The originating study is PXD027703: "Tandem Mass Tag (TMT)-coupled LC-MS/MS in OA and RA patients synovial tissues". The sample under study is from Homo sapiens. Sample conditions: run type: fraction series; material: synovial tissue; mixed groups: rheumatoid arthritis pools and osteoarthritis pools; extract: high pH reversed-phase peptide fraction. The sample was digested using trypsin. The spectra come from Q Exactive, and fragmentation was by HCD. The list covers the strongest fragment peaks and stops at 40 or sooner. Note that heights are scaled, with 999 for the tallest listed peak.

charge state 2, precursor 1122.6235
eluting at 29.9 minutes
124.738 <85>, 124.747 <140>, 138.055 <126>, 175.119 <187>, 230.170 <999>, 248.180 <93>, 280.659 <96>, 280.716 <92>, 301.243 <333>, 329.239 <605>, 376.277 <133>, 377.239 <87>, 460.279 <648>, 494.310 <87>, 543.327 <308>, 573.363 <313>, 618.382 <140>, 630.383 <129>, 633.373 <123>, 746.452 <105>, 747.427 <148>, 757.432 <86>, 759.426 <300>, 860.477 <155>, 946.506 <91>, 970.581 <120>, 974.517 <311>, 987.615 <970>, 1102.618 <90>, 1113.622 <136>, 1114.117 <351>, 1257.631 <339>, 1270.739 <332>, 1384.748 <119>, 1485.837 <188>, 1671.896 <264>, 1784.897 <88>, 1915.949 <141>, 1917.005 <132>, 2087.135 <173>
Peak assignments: y1 = 175.119 | y5 = 543.327 | y7 = 987.615 | y10 = 1270.739 | y12 = 1485.837 | y14 = 1671.896 | b1 = 329.239 | b2 = 460.279 | b3 = 573.363 | b4 = 630.383 | b5 = 759.426 | b6 = 860.477 | b7 = 974.517 | b10 = 1257.631 | y7-17 = 970.581 | a1 = 301.243 | precursor-18^2 = 1113.622 | precursor-17^2 = 1114.117 | intact tag = 230.170
Sequence: [TMT6plex]-VMLGETNPADSK[TMT6plex]PGTIR
Estimated confidence: 0.99
Competing matches: nothing close
Mods: a TMT 6/10/11-plex tag on the N-terminus and a TMT 6/10/11-plex tag on K12; Elemental formula: C91[13C]8H168N24[15N]2O30S; Calculated monoisotopic mass: 2243.2349 Da; Cleavages seen: 10 of 16; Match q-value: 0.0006; Measured neutral mass: 2243.232 Da; Stretches of unproven order: P8-D10, S11-K12, P13-I16